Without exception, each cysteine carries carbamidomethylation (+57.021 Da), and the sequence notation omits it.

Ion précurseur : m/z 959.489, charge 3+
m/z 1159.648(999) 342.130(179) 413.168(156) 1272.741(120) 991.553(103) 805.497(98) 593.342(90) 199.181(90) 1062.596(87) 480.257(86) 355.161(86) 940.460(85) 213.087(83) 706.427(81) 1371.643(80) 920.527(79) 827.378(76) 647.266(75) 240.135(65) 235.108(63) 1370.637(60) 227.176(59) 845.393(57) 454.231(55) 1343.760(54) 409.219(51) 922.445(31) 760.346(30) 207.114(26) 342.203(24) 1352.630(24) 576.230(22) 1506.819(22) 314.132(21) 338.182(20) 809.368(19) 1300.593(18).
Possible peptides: {"LIDEDGTTLPDEAYALPAADVLLAAYR": 0.99}
Mods: none; Chemical formula: C129H202N30O44; Calculated mass: 2875.4491 Da; Matched intensity: 96%
Annotation:
  1159.648 y11
  342.130 internal PDE
  413.168 internal PDEA
  1272.741 y12
  991.553 y9
  805.497 y7
  593.342 y5
  199.181 a2
  1062.596 y10
  480.257 y4
  355.161 internal PAAD
  940.460 b9-H2O
  213.087 internal PD
  706.427 y6
  1371.643 b13 isotope
  920.527 y8
  827.378 b8-H2O
  647.266 internal PDEAYA
  240.135 internal PAA
  235.108 internal AY
  1370.637 b13
  227.176 b2
  845.393 b8
  454.231 internal PAADV
  1343.760 y13
  409.219 y3
  207.114 internal AY-CO
  342.203 b3
  1352.630 b13-H2O
  576.230 internal PDEAY
  1506.819 y14
  338.182 y2

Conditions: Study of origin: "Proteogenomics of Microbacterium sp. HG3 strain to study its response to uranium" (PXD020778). Sample organism: Microbacterium sp. The sample: strain: HG3. Digestion of the proteins employed trypsin. Data were collected on Q Exactive HF.